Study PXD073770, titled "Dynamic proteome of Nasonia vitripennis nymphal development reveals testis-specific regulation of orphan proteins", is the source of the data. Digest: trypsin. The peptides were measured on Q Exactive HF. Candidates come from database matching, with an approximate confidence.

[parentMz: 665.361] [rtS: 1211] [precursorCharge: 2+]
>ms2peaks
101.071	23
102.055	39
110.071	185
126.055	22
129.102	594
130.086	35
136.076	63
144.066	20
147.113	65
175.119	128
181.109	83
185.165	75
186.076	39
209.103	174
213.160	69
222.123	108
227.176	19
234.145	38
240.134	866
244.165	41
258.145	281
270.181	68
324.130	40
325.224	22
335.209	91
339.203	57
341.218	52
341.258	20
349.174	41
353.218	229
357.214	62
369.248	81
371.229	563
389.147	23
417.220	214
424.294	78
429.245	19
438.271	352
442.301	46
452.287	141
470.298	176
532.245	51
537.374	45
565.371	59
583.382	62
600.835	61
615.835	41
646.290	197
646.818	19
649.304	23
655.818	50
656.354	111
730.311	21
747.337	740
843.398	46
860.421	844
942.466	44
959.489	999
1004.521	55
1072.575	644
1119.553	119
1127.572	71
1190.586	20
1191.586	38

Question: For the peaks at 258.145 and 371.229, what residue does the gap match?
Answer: With a residue mass of 113.084, leucine or isoleucine (L/I) matches the gap of 113.084.

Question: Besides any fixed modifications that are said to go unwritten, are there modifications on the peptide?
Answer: No, none to report.

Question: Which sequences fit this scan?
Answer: EKIVITNDQNR (confidence 0.99)

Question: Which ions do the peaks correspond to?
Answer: imm Q at 101.071 | a1 at 102.055 | y1 at 175.119 | internal IV-CO at 185.165 | internal IV at 213.160 | b2-H2O at 240.134 | b2 at 258.145 | b3-H2O at 353.218 | b3 at 371.229 | y3 at 417.220 | a4 at 442.301 | b4-H2O at 452.287 | b4 at 470.298 | y4 at 532.245 | b5-H2O at 565.371 | b5 at 583.382 | y10^2 at 600.835 | y5 at 646.290 | prec-H2O^2 at 656.354 | y6-NH3 at 730.311 | y6 at 747.337 | y7-NH3 at 843.398 | y7 at 860.421 | y8-NH3 at 942.466 | y8 at 959.489 | y9 at 1072.575

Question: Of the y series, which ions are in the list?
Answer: y1, y3, y4, y5, y6, y7, y8, y9 and y10.